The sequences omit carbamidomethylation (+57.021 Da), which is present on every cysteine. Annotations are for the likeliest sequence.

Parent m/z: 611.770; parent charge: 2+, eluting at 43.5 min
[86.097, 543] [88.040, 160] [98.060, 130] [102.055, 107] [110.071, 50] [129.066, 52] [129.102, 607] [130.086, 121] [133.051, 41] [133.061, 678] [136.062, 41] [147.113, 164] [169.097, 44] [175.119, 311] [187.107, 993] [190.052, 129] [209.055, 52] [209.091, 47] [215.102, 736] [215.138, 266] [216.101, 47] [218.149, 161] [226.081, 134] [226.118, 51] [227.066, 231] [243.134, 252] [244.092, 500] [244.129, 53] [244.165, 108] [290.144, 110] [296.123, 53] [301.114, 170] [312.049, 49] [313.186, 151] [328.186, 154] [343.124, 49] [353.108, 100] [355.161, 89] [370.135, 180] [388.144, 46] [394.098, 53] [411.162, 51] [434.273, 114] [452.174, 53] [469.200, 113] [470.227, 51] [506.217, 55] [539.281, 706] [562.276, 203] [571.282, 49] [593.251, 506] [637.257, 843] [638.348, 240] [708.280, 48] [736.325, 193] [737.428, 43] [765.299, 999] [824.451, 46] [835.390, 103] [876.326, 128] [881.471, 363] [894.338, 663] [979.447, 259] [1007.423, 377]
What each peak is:
147.113 → y1 +K
244.165 → y2 +P
411.162 → y3 +S[+79.9663]
637.257 → y5 +PE
736.325 → y6 +V
835.390 → y7 +V
979.447 → y9 +GS
244.092 → b2 +DQ
301.114 → b3 +G
388.144 → b4 +S
129.102 → y1-H2O
130.086 → y1-NH3
313.186 → y3-H3PO4
539.281 → y5-H3PO4
638.348 → y6-H3PO4
824.451 → y8-H3PO4
881.471 → y9-H3PO4
226.081 → b2-H2O
227.066 → b2-NH3
370.135 → b4-H2O
469.200 → b5-H2O
88.040 → a1
226.118 → internal GSV-H2O
244.129 → internal GSV
394.098 → internal PES[+79.9663]
102.055 → immonium E
Shortlist:
- DQGSVVPES[+79.9663]PK (firm)
Modified residues: phosphorylation on S9 | Theoretical neutral mass: 1221.5278 Da | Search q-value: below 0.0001 | Neutral mass: 1221.525 Da | Order not shown by the fragments: D1-Q2, P7-E8

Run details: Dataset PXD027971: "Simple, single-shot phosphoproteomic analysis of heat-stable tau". The study's record names Macaca mulatta and Rattus norvegicus. Recorded for this sample: material: dorsolateral prefrontal cortex; time: 28.6 years of age; age group: aged; extract: heat-stable fraction, TiO2 phosphopeptide enrichment. The protease used was trypsin. Recorded on Q Exactive.